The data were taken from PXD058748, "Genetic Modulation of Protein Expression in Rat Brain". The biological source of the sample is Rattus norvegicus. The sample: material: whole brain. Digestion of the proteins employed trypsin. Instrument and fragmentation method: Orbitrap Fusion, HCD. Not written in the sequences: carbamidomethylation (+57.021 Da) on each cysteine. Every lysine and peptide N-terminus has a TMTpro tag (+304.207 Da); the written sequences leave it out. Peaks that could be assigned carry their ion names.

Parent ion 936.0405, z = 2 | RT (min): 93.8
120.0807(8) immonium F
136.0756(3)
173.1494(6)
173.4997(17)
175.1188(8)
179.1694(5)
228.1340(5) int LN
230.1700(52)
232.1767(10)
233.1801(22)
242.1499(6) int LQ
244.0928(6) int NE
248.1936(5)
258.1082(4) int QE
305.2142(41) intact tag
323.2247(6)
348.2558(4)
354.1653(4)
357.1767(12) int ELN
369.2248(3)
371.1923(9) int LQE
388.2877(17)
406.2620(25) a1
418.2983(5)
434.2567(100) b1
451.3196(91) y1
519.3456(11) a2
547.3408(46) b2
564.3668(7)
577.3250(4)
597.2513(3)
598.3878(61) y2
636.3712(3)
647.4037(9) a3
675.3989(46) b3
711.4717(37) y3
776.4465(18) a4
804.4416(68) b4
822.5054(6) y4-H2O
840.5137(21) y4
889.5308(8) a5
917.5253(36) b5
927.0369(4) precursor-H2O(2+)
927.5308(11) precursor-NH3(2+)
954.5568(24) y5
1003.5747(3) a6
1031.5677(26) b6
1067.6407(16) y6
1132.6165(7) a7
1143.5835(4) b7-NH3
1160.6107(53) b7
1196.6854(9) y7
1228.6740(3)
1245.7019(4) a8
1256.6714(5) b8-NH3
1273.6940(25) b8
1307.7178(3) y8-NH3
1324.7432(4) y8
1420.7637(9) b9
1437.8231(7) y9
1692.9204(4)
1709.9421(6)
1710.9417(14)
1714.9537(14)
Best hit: ELQELNELFK
Est. probability: 99%
Modified residues: only the fixed ones
Calculated mass: 1870.0697 Da
Mass error: -1.7 ppm
Explained intensity: 80%
Observed mass: 1870.066 Da